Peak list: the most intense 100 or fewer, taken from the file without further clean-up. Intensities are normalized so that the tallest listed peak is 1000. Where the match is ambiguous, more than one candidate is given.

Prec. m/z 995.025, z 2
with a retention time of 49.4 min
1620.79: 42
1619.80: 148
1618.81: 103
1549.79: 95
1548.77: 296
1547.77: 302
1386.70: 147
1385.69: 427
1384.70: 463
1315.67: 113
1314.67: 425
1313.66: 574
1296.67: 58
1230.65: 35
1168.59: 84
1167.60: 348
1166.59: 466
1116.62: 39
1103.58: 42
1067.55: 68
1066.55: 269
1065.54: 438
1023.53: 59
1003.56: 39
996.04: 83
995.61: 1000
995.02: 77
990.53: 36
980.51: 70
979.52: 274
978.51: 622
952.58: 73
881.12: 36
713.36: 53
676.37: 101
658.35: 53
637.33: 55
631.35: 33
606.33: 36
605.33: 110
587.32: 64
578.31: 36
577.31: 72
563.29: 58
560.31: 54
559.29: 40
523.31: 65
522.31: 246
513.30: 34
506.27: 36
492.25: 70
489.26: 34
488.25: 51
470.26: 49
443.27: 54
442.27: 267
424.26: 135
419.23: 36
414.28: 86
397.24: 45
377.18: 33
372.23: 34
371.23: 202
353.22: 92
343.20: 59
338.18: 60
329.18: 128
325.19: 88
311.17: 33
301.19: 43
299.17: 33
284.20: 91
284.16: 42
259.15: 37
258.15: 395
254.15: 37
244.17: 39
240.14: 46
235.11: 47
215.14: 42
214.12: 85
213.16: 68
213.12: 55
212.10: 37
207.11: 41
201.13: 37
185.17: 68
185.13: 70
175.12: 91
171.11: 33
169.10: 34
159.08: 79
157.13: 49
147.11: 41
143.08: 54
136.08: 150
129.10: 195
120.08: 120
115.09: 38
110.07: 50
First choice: SAVLAYAFTSPMLDALYR
Chance of being right: 0.90
PTMs: none; Formula: C92H141N21O26S; Calculated monoisotopic mass: 1988.0077 Da; Bond coverage: 13 of 17; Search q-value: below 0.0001; Protein match: Uncharacterized protein (DVU_1005, Q72DC4); Position in protein: 186-203; Species: Nitratidesulfovibrio vulgaris; Observed mass: 1988.035 Da
Marked peaks:
mz,ion
175.12,y1
338.18,y2
522.31,y4
637.33,y5
978.51,y8
1065.54,y9
1166.59,y10
1313.66,y11
1384.70,y12
1547.77,y13
1618.81,y14
159.08,b2
258.15,b3
371.23,b4
442.27,b5
605.33,b6
676.37,b7
240.14,b3-H2O
353.22,b4-H2O
424.26,b5-H2O
587.32,b6-H2O
658.35,b7-H2O
995.02,precursor++
157.13,internal-LA-CO
171.11,internal-AV
185.13,internal-LA
185.17,internal-VL-CO
207.11,internal-AY-CO
213.16,internal-VL
235.11,internal-AY
284.20,internal-AVL
120.08,immonium F
136.08,immonium Y
259.15,b3 iso1
372.23,b4 iso1
606.33,b6 iso1
979.52,y8 iso1
1066.55,y9 iso1
1067.55,y9 iso2
1167.60,y10 iso1
1314.67,y11 iso1
1315.67,y11 iso2
1548.77,y13 iso1
1619.80,y14 iso1

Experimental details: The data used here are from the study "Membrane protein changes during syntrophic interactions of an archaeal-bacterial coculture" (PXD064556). Species listed for the study: Nitratidesulfovibrio vulgaris str. Hildenborough and Methanococcus maripaludis S2. Conditions of this sample: material: whole cells; medium: CCMA medium, anaerobic, 37 °C; time: stationary phase. Proteolysis was carried out with trypsin. Instrument: Orbitrap Exploris 480 (fragmentation by HCD).